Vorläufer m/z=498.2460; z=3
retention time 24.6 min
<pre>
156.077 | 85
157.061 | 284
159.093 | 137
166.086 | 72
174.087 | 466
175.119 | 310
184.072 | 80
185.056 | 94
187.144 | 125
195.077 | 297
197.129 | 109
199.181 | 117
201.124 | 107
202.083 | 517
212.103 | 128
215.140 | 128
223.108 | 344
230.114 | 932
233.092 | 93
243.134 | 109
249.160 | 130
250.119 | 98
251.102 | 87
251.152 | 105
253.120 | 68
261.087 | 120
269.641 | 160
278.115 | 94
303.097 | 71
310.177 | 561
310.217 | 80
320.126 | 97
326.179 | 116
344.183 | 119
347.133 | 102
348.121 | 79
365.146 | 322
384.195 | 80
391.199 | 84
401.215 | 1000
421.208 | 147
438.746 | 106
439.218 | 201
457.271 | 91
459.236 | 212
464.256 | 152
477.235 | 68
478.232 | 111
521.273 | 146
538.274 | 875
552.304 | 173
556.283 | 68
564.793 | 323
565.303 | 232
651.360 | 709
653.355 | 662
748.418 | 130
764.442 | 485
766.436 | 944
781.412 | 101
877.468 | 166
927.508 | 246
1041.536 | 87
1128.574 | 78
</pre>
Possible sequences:
1. NSYSNYLLHPER | 99%
Modifications: none; Molecular formula: C66H97N19O21; Monoisotopic mass: 1491.7106 Da; Measured neutral mass: 1491.716 Da; Order taken from the database: N1-S2, P10-E11
Fragment ions: 175.119 (y1+), 401.215 (y3+), 538.274 (y4+), 269.641 (y4++), 651.360 (y5+), 326.179 (y5++), 764.442 (y6+), 927.508 (y7+), 464.256 (y7++), 1041.536 (y8+), 521.273 (y8++), 1128.574 (y9+), 564.793 (y9++), 202.083 (b2+), 365.146 (b3+), 556.283 (y9-NH3++), 184.072 (b2-H2O+), 185.056 (b2-NH3+), 347.133 (b3-H2O+), 348.121 (b3-NH3+), 174.087 (a2+), 223.108 (internal SY-CO), 233.092 (internal SY-H2O), 250.119 (internal NY-CO), 251.102 (internal SY), 251.152 (internal LH), 278.115 (internal NY), 391.199 (internal NYL), 478.232 (internal SNYL)
Probably co-isolated: TQITIEYK, 2+, precursor 498.28. Ions: 230.114 (b2+), 310.177 (y2+), 439.218 (y3+), 552.304 (y4+), 653.355 (y5+), 766.436 (y6+)

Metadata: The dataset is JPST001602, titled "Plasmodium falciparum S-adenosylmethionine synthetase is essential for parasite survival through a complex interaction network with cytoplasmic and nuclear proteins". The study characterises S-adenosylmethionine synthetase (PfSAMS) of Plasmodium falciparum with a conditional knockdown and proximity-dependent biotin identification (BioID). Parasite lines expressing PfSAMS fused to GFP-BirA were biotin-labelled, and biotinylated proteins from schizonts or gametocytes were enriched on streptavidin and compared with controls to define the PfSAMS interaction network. Recorded for this sample: organism: Plasmodium falciparum; strain: NF54; extract: streptavidin pull-down of biotinylated proteins; method: nanoLC-MS/MS Orbitrap Exploris 480 DDA positive mode. Proteolytic enzyme: trypsin. Peptide fragmentation: HCD.